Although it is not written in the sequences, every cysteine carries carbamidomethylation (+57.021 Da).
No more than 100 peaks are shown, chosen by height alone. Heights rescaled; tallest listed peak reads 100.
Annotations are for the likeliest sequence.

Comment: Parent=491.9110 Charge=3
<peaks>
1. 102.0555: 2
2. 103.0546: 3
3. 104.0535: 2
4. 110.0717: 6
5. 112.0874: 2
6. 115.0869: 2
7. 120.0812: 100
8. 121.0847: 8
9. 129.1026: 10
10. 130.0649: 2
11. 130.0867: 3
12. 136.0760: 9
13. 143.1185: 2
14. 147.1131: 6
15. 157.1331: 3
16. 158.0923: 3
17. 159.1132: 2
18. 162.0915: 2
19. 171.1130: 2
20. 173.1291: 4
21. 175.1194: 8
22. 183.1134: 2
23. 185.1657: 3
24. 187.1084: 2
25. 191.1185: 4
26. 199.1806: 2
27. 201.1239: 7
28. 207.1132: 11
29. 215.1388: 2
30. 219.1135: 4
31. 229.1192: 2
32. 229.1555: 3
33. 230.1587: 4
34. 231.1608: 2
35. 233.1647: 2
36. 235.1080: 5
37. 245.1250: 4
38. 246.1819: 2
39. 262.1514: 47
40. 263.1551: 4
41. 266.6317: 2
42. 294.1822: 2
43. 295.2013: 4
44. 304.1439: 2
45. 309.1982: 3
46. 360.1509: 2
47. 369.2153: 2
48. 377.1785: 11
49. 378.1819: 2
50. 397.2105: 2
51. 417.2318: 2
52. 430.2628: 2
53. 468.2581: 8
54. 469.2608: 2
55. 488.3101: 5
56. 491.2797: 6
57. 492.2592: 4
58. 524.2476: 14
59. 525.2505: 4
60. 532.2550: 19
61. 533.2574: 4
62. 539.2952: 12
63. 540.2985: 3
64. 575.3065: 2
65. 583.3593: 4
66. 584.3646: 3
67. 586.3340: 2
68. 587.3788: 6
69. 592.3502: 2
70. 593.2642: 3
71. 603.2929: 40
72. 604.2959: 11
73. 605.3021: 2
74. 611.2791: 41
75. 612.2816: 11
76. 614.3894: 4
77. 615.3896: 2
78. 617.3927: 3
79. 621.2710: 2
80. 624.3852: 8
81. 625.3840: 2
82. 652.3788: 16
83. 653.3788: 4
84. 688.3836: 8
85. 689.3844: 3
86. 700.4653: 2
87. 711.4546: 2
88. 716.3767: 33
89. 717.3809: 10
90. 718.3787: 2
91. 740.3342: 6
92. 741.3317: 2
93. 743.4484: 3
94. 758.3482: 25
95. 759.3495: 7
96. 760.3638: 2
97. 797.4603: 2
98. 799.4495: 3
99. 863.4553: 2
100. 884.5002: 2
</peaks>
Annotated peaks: 175.1194 y1 +R, 262.1514 y2 +S, 377.1785 y3 +D, 524.2476 y4 +F, 611.2791 y5 +S, 758.3482 y6 +F, 304.1439 b2 +RM[+15.9949], 417.2318 b3 +I, 532.2550 b4 +D, 266.6317 b4++, 603.2929 b5 +A, 716.3767 b6 +L, 158.0923 y1-NH3, 245.1250 y2-NH3, 360.1509 y3-NH3, 593.2642 y5-H2O, 740.3342 y6-H2O, 468.2581 b4-CH4SO, 539.2952 b5-CH4SO, 652.3788 b6-CH4SO, 799.4495 b7-CH4SO, 688.3836 a6, 201.1239 internal ID-CO, 207.1132 internal FS-CO, 229.1192 internal ID, 235.1080 internal FS, 104.0535 imm M, 112.0874 imm R-NH3, 120.0812 imm F, 121.0847 imm F iso1, 263.1551 y2 iso1, 378.1819 y3 iso1, 469.2608 b4-CH4SO iso1, 525.2505 y4 iso1, 533.2574 b4 iso1, 540.2985 b5-CH4SO iso1, 604.2959 b5 iso1, 605.3021 b5 iso2, 612.2816 y5 iso1, 653.3788 b6-CH4SO iso1, 689.3844 a6 iso1, 717.3809 b6 iso1, 718.3787 b6 iso2, 741.3317 y6-H2O iso1, 759.3495 y6 iso1
Best match: RM[+15.9949]IDALFSFDSR (99%)
Mods: oxidation on M2 | Elemental formula: C64H100N18O20S | Calculated monoisotopic mass: 1472.7082 Da | Precursor mass error: +2.0 ppm | Matched intensity: 75% | Backbone bonds with an ion: 10 of 11 | Source protein: Matrix-remodeling-associated protein 5 (MXRA5, Q9NR99) | Protein positions: 2186-2197 | Measured neutral mass: 1472.711 Da | Residues whose order the peaks leave open: R1-M2

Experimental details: The sample analysed here came from Homo sapiens. Recorded for this sample: material: high-grade serous ovarian tumour tissue; clinical group: high-grade serous ovarian cancer. Protease: trypsin. Method used for fragmentation: HCD.